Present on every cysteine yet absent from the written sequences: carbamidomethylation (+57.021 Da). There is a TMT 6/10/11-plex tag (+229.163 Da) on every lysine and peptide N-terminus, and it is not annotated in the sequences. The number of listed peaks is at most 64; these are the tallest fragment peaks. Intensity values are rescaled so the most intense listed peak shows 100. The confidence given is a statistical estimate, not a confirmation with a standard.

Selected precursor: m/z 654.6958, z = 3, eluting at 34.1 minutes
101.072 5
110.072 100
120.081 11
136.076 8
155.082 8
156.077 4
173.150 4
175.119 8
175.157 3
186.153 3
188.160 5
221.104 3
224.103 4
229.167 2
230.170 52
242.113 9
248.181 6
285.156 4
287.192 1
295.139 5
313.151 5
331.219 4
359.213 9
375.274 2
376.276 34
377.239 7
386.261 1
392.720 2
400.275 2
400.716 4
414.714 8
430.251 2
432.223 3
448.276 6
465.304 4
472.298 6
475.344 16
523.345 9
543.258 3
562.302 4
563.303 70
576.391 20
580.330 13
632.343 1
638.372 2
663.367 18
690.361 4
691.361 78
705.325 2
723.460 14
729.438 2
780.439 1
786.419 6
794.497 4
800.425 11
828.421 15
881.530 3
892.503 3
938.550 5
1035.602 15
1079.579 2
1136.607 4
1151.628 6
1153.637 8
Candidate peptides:
  FADQHVPGSAFTVK (0.99)
Modifications: only the fixed ones | Error: -6.1 ppm | Share of listed intensity explained: 76% | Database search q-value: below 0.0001 | Measured neutral mass: 1961.066 Da | Order not shown by the fragments: none
Peak annotations: imm H 110.072, b4 691.361, b3 563.303, cleaved tag 230.170, y1 376.276, y3 576.391, a4 663.367, y2 475.344, y8 1035.602, b5 828.421, y4 723.460, a5 800.425, imm F 120.081, internal-PGS 242.113, b5++ 414.714, internal-PG 155.082, b1 377.239, b2 448.276, y7 938.550, internal-PGSA 313.151, imm Q 101.072, y5 794.497, internal-PGS-H2O 224.103, y6 881.530

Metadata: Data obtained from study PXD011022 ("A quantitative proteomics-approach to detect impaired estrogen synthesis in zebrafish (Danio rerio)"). Organism of origin: Danio rerio. Zebrafish were exposed for 21 days to the aromatase inhibitor fadrozole at 0, 0.1, 1 and 10 µg/L in a fish short-term reproduction assay to link aromatase inhibition with reproductive effects. Liver and gonad proteomes of each sex were quantified by TMT-6plex, with the dose groups and replicates pooled into one multiplexed run per tissue. Conditions of this sample: material: testis; time: 21 days exposure. Cleaved with trypsin. Acquired on Q Exactive.